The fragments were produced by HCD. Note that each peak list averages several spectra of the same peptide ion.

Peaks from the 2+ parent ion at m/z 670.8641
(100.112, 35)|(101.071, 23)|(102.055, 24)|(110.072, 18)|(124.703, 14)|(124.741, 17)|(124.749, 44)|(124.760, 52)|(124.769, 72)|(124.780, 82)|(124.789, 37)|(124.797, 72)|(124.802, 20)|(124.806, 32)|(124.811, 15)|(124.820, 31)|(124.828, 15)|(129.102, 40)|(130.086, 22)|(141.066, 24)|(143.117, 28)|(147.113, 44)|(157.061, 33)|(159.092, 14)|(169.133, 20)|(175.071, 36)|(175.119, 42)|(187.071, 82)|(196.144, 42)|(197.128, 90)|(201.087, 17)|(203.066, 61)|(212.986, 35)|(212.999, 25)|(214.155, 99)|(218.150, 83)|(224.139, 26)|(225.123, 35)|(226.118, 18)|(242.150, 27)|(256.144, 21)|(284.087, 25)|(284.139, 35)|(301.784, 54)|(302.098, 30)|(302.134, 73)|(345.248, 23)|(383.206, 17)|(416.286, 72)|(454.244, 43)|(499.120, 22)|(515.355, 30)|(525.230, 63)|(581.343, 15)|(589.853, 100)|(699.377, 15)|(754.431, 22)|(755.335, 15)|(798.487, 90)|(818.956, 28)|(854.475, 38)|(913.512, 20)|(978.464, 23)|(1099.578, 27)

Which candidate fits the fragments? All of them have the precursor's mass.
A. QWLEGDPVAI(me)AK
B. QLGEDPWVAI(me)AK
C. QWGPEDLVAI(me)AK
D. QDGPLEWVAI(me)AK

B, QLGEDPWVAI(me)AK. Looking at matched b and y ions, we get 6 for A, 9 for B, 5 for C and 5 for D.

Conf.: 99%
Fragment annotation:
m/z 101.071: a1
m/z 102.055: imm(E)
m/z 129.102: y1-H2O
m/z 130.086: y1-NH3
m/z 147.113: y1
m/z 159.092: imm(W)
m/z 214.155: a2
m/z 218.150: y2
m/z 224.139: b2-H2O
m/z 225.123: b2-NH3
m/z 242.150: b2
m/z 284.087: internal GED-H2O
m/z 302.098: internal GED
m/z 345.248: y3
m/z 383.206: internal PWV
m/z 416.286: y4
m/z 454.244: internal PWVA
m/z 515.355: y5
m/z 525.230: b5-H2O
m/z 581.343: internal PWVAI(me)
m/z 798.487: y7
m/z 913.512: y8
m/z 978.464: b9-H2O
m/z 1099.578: y10